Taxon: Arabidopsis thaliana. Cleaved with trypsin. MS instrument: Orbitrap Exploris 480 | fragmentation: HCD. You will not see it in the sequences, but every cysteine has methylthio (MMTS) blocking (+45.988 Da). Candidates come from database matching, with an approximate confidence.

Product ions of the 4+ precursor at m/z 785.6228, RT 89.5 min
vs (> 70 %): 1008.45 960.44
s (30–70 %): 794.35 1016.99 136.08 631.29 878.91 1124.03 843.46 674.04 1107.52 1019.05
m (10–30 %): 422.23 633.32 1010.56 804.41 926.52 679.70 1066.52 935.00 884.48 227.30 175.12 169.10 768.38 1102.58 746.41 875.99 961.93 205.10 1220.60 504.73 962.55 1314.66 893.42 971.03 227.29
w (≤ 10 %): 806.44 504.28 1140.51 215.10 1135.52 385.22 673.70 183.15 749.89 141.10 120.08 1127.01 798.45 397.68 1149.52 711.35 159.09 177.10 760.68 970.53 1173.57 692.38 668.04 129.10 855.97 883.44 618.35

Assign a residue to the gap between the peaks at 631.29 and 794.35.
The interval measures 163.06 and matches tyrosine (Y), residue mass 163.06.

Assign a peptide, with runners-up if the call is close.
RLDMDYVDVLYCHRPDASTPIEETVR
Probability: 99%

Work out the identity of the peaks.
175.12 y1
504.28 y4
633.32 y5
746.41 y6
843.46 y7
422.23 y7^2
1102.58 y10
1314.66 y12
804.41 y14^2
878.91 y15^2
960.44 y16^2
1016.99 y17^2
1066.52 y18^2
711.35 y18^3
1124.03 y19^2
1173.57 y20^2
385.22 b3
631.29 b5
794.35 b6
397.68 b6^2
893.42 b7
1008.45 b8
504.73 b8^2
1107.52 b9
1220.60 b10
1140.51 b19-17^2
215.10 int VD
136.08 immonium Y

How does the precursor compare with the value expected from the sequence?
Taking 785.6216 as the calculated m/z, the error equals +1.5 ppm.

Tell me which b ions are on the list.
b3, b5, b6, b7, b8, b9 and b10.

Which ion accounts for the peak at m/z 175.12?
For m/z 175.12, the assignment is y1: the last residue (R), charge 1+.

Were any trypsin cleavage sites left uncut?
1, after R1.